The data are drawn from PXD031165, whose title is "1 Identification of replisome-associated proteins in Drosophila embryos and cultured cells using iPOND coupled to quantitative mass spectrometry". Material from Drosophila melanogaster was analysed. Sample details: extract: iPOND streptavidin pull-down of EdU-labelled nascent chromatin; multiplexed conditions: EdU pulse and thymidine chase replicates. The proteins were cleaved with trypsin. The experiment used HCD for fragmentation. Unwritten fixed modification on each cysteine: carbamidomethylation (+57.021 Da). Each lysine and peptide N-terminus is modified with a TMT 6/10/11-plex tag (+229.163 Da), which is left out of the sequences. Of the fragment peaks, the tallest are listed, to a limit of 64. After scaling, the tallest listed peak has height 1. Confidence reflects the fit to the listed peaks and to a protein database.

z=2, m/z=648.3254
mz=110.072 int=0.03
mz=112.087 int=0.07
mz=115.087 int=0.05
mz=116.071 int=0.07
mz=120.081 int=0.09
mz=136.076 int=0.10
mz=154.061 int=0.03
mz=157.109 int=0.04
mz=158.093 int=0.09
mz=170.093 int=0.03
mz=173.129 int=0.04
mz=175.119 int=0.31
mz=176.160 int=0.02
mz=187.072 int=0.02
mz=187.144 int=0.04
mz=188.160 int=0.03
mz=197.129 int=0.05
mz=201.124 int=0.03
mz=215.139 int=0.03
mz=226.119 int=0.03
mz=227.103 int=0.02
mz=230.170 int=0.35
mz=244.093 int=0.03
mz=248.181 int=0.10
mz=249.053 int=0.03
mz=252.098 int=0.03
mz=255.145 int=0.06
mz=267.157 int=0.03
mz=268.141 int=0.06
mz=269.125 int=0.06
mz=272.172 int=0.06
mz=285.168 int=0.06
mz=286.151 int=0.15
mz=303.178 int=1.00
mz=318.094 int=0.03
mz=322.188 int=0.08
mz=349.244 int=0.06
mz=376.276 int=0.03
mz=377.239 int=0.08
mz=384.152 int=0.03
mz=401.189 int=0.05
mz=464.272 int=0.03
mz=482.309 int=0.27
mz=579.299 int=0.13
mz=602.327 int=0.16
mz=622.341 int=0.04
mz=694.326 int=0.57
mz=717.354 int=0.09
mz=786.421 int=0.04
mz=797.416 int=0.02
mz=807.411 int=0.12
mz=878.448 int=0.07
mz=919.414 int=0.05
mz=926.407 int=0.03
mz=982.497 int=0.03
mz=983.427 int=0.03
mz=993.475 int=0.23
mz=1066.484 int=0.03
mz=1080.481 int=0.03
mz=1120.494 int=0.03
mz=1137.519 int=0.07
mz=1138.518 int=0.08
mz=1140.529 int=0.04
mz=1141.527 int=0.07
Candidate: FSDDIADQR, 99%
PTMs: only the fixed ones; Formula: C52[13C]4H87N14[15N]O20; Monoisotopic mass: 1294.6356 Da; Precursor mass error: +0.5 ppm; Explained intensity: 65%; Bonds covered: 8 of 8; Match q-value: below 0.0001; Protein's organism: Drosophila melanogaster; Observed mass: 1294.636 Da
Interpreted peaks:
mz=110.072 int=0.03 "?"
mz=112.087 int=0.07 "immonium R-NH3"
mz=115.087 int=0.05 "?"
mz=116.071 int=0.07 "?"
mz=120.081 int=0.09 "immonium F"
mz=136.076 int=0.10 "?"
mz=154.061 int=0.03 "?"
mz=157.109 int=0.04 "y1-H2O"
mz=158.093 int=0.09 "y1-NH3"
mz=170.093 int=0.03 "?"
mz=173.129 int=0.04 "?"
mz=175.119 int=0.31 "y1"
mz=176.160 int=0.02 "?"
mz=187.072 int=0.02 "int(AD)"
mz=187.144 int=0.04 "?"
mz=188.160 int=0.03 "?"
mz=197.129 int=0.05 "?"
mz=201.124 int=0.03 "?"
mz=215.139 int=0.03 "?"
mz=226.119 int=0.03 "?"
mz=227.103 int=0.02 "?"
mz=230.170 int=0.35 "intact tag"
mz=244.093 int=0.03 "int(DQ)"
mz=248.181 int=0.10 "?"
mz=249.053 int=0.03 "?"
mz=252.098 int=0.03 "?"
mz=255.145 int=0.06 "?"
mz=267.157 int=0.03 "?"
mz=268.141 int=0.06 "?"
mz=269.125 int=0.06 "?"
mz=272.172 int=0.06 "?"
mz=285.168 int=0.06 "y2-H2O"
mz=286.151 int=0.15 "y2-NH3"
mz=303.178 int=1.00 "y2"
mz=318.094 int=0.03 "int(SDD)"
mz=322.188 int=0.08 "?"
mz=349.244 int=0.06 "a1"
mz=376.276 int=0.03 "?"
mz=377.239 int=0.08 "b1"
mz=384.152 int=0.03 "?"
mz=401.189 int=0.05 "?"
mz=464.272 int=0.03 "b2"
mz=482.309 int=0.27 "?"
mz=579.299 int=0.13 "b3"
mz=602.327 int=0.16 "y5"
mz=622.341 int=0.04 "?"
mz=694.326 int=0.57 "b4"
mz=717.354 int=0.09 "y6"
mz=786.421 int=0.04 "?"
mz=797.416 int=0.02 "?"
mz=807.411 int=0.12 "b5"
mz=878.448 int=0.07 "b6"
mz=919.414 int=0.05 "y8"
mz=926.407 int=0.03 "?"
mz=982.497 int=0.03 "?"
mz=983.427 int=0.03 "?"
mz=993.475 int=0.23 "b7"
mz=1066.484 int=0.03 "?"
mz=1080.481 int=0.03 "?"
mz=1120.494 int=0.03 "?"
mz=1137.519 int=0.07 "?"
mz=1138.518 int=0.08 "?"
mz=1140.529 int=0.04 "?"
mz=1141.527 int=0.07 "?"